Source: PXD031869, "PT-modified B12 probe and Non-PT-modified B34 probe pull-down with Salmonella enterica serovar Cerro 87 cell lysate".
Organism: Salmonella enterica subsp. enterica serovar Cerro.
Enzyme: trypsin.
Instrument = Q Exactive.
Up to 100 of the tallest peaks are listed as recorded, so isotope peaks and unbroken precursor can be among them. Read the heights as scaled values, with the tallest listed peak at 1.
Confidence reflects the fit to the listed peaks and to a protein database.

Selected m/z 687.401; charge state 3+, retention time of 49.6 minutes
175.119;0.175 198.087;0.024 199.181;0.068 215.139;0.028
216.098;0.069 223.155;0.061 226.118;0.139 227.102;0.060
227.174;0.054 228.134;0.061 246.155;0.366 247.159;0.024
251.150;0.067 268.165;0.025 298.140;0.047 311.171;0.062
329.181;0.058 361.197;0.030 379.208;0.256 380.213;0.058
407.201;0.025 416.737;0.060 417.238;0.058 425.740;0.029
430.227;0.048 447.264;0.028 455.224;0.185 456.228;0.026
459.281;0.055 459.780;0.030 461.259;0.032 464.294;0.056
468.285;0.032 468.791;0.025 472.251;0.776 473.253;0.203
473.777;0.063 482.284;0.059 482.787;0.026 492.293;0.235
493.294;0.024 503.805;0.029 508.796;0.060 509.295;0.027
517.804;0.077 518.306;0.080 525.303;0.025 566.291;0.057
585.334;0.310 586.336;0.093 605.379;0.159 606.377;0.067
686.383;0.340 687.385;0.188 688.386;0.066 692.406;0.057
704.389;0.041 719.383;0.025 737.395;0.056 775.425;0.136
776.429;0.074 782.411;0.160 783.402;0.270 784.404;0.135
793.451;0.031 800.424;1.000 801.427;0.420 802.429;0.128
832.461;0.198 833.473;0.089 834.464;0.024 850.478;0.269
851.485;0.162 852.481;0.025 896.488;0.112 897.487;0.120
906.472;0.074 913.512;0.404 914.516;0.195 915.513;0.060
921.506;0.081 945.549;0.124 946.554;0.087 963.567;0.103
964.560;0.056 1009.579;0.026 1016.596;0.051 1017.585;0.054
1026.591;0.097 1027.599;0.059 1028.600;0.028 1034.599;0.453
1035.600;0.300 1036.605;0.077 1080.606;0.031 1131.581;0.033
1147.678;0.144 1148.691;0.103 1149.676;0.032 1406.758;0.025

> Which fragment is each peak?
175.12 → y1
246.16 → y2
472.25 → y4
585.33 → y5
800.42 → y7
913.51 → y8
1026.59 → y9
379.21 → b3
492.29 → b4
605.38 → b5
692.41 → b6
850.48 → b8
425.74 → b8^2
963.57 → b9
482.28 → b9^2
1034.60 → b10
517.80 → b10^2
1147.68 → b11
455.22 → y4-17
782.41 → y7-18
783.40 → y7-17
896.49 → y8-17
1080.61 → y10-17
361.20 → b3-18
832.46 → b8-18
416.74 → b8-18^2
945.55 → b9-18
473.78 → b9-17^2
1016.60 → b10-18
508.80 → b10-18^2
464.29 → a4
198.09 → int. NT-18
199.18 → int. II-28
215.14 → int. TL
216.10 → int. NT
223.16 → int. HI-28
227.10 → int. PE
227.17 → int. II
228.13 → int. IN
251.15 → int. HI
298.14 → int. PEA
311.17 → int. INT-18
329.18 → int. INT
247.16 → y2 13C
380.21 → b3 13C
417.24 → b8-18^2 13C
456.23 → y4-17 13C
473.25 → y4 13C
482.79 → b9^2 13C
493.29 → b4 13C
509.30 → b10-18^2 13C
518.31 → b10^2 13C
586.34 → y5 13C
784.40 → y7-17 13C
801.43 → y7 13C
802.43 → y7 13C2
851.49 → b8 13C
852.48 → b8 13C2
897.49 → y8-17 13C
914.52 → y8 13C
915.51 → y8 13C2
946.55 → b9-18 13C
1027.60 → y9 13C
1028.60 → y9 13C2
1035.60 → b10 13C
1036.61 → b10 13C2
1148.69 → b11 13C

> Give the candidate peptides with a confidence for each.
LQHIISGTLALINTLPEAR
ID confidence: firm, 99%
Other contenders: nothing close

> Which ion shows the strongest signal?
That peak, m/z 800.424, is y7: the last 7 residues (NTLPEAR), charge 1+.

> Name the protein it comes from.
Replication restart protein PriA (priA, A0A2T9Q570), residues 701 to 719 (not unique: other genes encoding it, 2).